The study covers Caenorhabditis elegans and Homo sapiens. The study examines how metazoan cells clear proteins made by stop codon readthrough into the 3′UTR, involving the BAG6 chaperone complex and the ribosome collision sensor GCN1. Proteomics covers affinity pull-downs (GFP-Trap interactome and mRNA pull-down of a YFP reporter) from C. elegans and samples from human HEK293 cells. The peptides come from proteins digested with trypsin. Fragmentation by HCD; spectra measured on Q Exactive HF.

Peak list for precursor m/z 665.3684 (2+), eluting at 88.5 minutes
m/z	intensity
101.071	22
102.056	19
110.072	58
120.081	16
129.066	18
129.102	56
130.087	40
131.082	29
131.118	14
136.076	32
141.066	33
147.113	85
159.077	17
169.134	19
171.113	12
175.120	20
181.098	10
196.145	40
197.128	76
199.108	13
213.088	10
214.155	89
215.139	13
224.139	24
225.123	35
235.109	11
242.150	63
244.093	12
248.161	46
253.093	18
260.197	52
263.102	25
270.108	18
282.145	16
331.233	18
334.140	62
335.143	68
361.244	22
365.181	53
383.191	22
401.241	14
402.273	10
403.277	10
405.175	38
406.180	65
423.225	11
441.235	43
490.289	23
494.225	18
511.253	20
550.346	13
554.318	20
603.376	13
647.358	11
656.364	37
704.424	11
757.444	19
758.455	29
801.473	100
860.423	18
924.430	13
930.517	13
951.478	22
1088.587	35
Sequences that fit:
1. QLGTEPTLEITK (prob. 99%)
Molecular formula: C58H100N14O21 | Mass error: +2.6 ppm | Matched intensity: 47% | Backbone bonds with an ion: 9 of 11 | Taxon: Caenorhabditis elegans | Residues whose order the peaks leave open: Q1-L2, G3-T4
Peaks accounted for: 101.071: a1; 102.056: imm(E); 129.102: y1-H2O; 130.087: y1-NH3; 147.113: y1; 214.155: a2; 224.139: b2-H2O; 225.123: b2-NH3; 242.150: b2; 248.161: y2; 282.145: b3-NH3; 361.244: y3; 383.191: b4-NH3; 401.241: y7++; 441.235: internal EPTL; 490.289: y4; 511.253: b5-H2O; 554.318: internal PTLEI; 603.376: y5; 656.364: precursor-H2O++; 704.424: y6; 801.473: y7; 930.517: y8; 951.478: b9-H2O; 1088.587: y10